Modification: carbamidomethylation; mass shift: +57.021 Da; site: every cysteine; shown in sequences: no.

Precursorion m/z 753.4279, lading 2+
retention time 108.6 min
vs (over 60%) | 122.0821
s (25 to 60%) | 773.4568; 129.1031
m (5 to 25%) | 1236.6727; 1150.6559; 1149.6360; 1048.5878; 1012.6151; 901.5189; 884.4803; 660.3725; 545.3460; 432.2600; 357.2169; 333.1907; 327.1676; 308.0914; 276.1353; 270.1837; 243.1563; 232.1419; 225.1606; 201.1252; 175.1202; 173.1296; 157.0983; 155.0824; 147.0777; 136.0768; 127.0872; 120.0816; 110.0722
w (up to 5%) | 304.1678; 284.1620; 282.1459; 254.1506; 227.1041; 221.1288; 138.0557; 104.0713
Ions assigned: 175.12 y1 +R | 232.14 y2 +G | 333.19 y3 +T | 432.26 y4 +V | 545.35 y5 +L | 660.37 y6 +D | 773.46 y7 +L | 901.52 y8 +Q | 1048.59 y9 +F | 1149.64 y10 +T | 1236.67 y11 +S | 157.10 b2 +GV | 270.18 b3 +L | 357.22 b4 +S | 129.10 a2 | 173.13 internal LS-CO | 201.13 internal LS | 276.14 internal FQ | 120.08 Imm-F
Possible identities:
  GVLSTFQLDLVTGR [confident, 99%]
Modifications: none | Theoretical neutral mass: 1504.8249 Da | Matched intensity: 55% | Bond coverage: 12 of 13 | Source protein: Hemelipoglycoprotein, putative (IscW_ISCW012423, B7QGE2) | Species: Ixodes scapularis

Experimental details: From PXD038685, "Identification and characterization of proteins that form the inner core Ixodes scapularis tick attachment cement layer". Species listed for the study: Ixodes scapularis and Oryctolagus cuniculus. Recorded for this sample: extract: urea protein extract, trypsin digest. enzyme=trypsin. Acquisition was done on Q Exactive HF.